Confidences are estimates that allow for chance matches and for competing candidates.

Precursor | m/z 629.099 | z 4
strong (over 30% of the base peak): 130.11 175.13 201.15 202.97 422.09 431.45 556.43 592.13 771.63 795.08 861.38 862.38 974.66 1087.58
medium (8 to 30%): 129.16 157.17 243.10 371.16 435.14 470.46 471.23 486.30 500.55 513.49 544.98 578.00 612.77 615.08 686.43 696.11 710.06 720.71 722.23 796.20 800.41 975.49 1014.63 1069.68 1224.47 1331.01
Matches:
- MAGEGRLQEVIEILLSLEKQTR | fairly high, 90%
Mods: none; Monoisotopic mass: 2512.3683 Da; Bond coverage: 9 of 21; Observed mass: 2512.367 Da; Residues whose order the peaks leave open: G3-Q8, I11-I13, S16-T21
Assignments: y1-H2O = 157.17 | y1 = 175.13 | b2 = 202.97 | b4-H2O = 371.16 | b8^2+ = 422.09 | y7^2+ = 431.45 | y12^2+ = 722.23 | y13^2+ = 771.63 | y21^3+ = 795.08 | y7 = 861.38 | y7 13C = 862.38 | y8 = 974.66 | y8 13C = 975.49 | y9-H2O = 1069.68 | y9 = 1087.58

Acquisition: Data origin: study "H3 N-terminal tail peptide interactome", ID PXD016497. Source organism: Xenopus laevis. Sample conditions: material: egg extract; extract: biotinylated H3.3 N-terminal tail peptide pull-down, streptavidin beads. The digest was prepared with trypsin. The peptide ions were fragmented by HCD; the mass spectrometer was Orbitrap Fusion. Expect fragment mass errors of up to 0.5 m/z.